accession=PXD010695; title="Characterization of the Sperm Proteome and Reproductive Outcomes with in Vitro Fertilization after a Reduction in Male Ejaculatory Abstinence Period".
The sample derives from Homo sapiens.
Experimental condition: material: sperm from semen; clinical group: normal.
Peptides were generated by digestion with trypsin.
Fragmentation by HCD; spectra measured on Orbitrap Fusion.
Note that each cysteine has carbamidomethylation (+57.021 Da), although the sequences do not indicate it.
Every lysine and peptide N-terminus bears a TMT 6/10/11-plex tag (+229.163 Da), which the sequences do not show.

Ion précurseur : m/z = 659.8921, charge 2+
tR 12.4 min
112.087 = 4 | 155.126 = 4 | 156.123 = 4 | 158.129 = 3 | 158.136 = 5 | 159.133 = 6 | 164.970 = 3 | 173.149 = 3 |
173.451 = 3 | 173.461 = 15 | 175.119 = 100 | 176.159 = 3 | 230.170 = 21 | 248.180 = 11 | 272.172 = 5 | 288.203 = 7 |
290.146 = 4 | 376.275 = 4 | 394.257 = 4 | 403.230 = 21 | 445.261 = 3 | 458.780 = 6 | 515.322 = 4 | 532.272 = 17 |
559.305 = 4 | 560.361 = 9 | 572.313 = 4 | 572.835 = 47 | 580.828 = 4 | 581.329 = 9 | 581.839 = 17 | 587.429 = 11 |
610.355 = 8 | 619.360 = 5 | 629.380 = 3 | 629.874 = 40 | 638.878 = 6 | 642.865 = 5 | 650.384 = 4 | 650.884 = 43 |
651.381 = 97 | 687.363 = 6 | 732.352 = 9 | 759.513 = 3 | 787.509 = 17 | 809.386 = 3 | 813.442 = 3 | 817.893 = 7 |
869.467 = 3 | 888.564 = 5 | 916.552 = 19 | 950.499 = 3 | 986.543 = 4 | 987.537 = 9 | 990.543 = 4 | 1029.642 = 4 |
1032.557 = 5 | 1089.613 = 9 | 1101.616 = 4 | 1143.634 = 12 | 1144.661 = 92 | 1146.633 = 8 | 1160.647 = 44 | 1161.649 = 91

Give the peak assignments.
imm(R-NH3) 112.09 | y1 175.12 | tag ion 230.17 | y2 290.15 | y3 403.23 | b4++ 458.78 | b5++ 515.32 | y4 532.27 | b6++ 572.84 | b1 587.43 | p-H2O++ 650.88 | p-NH3++ 651.38 | y6 732.35 | a3 759.51 | b3 787.51 | b4 916.55 | b5 1029.64 | b6 1144.66

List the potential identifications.
KAEELDR, 90%

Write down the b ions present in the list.
b1, b3, b4, b5 and b6.

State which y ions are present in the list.
y1, y2, y3, y4 and y6.

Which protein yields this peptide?
Secretory carrier-associated membrane protein 3 (SCAMP3, O14828), residues 109 to 115.

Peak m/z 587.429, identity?
The peak at m/z 587.429 comes from b1, that is, the first residue (K), charge 1+.